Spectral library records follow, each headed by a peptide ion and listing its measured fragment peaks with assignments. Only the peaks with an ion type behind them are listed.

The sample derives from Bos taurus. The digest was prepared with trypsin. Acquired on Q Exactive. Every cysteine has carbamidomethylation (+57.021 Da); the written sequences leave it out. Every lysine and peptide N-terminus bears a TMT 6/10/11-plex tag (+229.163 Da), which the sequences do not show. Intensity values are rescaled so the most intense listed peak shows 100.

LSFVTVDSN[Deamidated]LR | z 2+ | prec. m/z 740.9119
112.0865, 2 [Imm-R-NH3]
120.0805, 11 [Imm-F]
158.0920, 4 [y1-NH3]
173.1283, 2 [internal VT-CO]
175.1186, 22 [y1]
183.1124, 2 [internal VT-H2O]
201.1232, 3 [internal VT]
230.1699, 35 [whole tag]
235.1071, 1 [internal SF]
271.1758, 6 [y2-NH3]
288.2026, 100 [y2]
315.2593, 7 [a1]
316.1517, 2 [internal TVD]
343.2538, 9 [b1]
385.2180, 2 [y3-H2O]
386.2048, 1 [y3-NH3]
402.2911, 1 [a2]
403.2313, 2 [y3]
430.2853, 9 [b2]
490.2605, 13 [y4]
549.3597, 3 [a3]
559.3430, 1 [b3-H2O]
577.3542, 9 [b3]
648.4263, 2 [a4]
658.4105, 2 [b4-H2O]
676.4229, 7 [b4]
732.4041, 1 [precursor-NH3^2]
759.4656, 2 [b5-H2O]
777.4702, 5 [b5]
805.4080, 1 [y7]
858.5353, 2 [b6-H2O]
876.5373, 2 [b6]
991.5663, 8 [b7]
1078.5944, 1 [b8]
1138.5618, 2 [y10]
1175.6135, 1 [b9-H2O]
1193.6230, 13 [b9]
Confidence: confident

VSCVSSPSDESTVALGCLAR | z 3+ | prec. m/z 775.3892
102.0548, 9 [Imm-E]
112.0871, 6 [Imm-R-NH3]
133.0428, 14 [Imm-C(cam)]
157.0972, 12 [internal SP-CO]
158.0927, 6 [y1-NH3]
173.1284, 10 [internal TV-CO]
175.1188, 47 [y1]
185.0917, 13 [internal SP]
201.1237, 7 [internal TV]
217.0825, 5 [internal ES]
218.0602, 7 [internal GC]
230.1702, 100 [whole tag]
245.0773, 11 [internal DE]
246.1575, 10 [y2]
282.1086, 16 [internal PSD-H2O]
300.1191, 37 [internal PSD]
301.2424, 9 [a1]
329.2379, 16 [b1]
331.1435, 10 [internal LGC]
359.2419, 5 [y3]
387.1526, 5 [internal SPSD]
402.1780, 7 [internal ALGC]
416.2722, 7 [b2]
429.1621, 27 [internal PSDE]
516.1953, 9 [internal PSDES]
519.2734, 13 [y4]
576.2948, 91 [b3]
647.3727, 9 [a4]
675.3704, 37 [b4]
689.3772, 41 [y6]
744.3915, 14 [b5-H2O]
760.4140, 78 [y7]
762.4035, 49 [b5]
821.4378, 14 [a6]
831.4222, 23 [b6-H2O]
849.4338, 88 [b6]
859.4824, 31 [y8]
960.5286, 19 [y9]
1033.5291, 7 [b8]
1047.5573, 21 [y10]
1148.5505, 11 [b9]
1176.6053, 6 [y11]
1277.5984, 8 [b10]
1378.6674, 7 [y13]
1447.6598, 7 [b12-H2O]
1475.7252, 6 [y14]
Confidence: confident